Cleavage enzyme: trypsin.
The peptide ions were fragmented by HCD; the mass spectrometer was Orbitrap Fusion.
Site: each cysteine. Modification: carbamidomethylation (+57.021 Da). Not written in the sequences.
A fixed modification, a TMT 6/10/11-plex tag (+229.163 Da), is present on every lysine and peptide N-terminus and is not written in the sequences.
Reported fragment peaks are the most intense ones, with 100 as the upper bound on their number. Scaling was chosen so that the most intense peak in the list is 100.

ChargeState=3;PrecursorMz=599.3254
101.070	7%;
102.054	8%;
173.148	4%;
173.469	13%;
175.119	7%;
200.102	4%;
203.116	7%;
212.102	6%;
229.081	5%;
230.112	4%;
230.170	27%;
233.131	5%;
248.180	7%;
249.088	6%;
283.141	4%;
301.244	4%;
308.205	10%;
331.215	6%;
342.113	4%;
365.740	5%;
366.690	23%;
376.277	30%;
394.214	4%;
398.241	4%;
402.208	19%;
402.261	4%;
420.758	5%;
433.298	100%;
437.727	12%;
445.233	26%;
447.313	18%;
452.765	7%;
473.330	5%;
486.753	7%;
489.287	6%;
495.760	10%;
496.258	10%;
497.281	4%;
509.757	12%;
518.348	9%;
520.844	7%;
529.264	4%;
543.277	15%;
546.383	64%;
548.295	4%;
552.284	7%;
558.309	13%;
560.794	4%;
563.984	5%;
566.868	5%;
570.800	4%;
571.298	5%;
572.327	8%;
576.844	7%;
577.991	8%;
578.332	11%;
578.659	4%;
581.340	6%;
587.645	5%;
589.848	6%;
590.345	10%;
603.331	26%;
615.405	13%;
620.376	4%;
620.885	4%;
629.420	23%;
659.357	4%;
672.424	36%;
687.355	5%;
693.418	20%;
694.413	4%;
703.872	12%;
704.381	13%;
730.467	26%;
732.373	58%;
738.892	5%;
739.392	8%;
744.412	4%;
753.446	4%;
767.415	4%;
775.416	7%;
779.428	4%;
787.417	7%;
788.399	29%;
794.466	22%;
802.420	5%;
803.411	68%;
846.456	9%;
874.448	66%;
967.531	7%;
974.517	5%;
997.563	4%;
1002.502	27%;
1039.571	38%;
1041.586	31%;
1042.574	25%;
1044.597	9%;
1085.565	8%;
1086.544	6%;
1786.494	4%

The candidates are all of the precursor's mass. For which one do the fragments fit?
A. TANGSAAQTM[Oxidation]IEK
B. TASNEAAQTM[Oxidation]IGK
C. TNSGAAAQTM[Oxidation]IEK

B, sequence TASNEAAQTM[Oxidation]IGK. Per candidate, the matched b and y ions number 4 for A, 13 for B and 3 for C.

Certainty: 0.99
Assignments: 101.070 [imm. Q]; 102.054 [imm. E]; 230.170 [intact tag]; 331.215 [b1]; 376.277 [y1]; 433.298 [y2]; 452.765 [y6-H2O^2]; 489.287 [b3]; 497.281 [y7^2]; 546.383 [y3]; 577.991 [precursor-CH4SO^3]; 603.331 [b4]; 629.420 [y4-CH4SO]; 693.418 [y4]; 704.381 [a5]; 730.467 [y5-CH4SO]; 732.373 [b5]; 775.416 [a6]; 794.466 [y5]; 803.411 [b6]; 846.456 [a7]; 874.448 [b7]; 974.517 [a8]; 1002.502 [b8]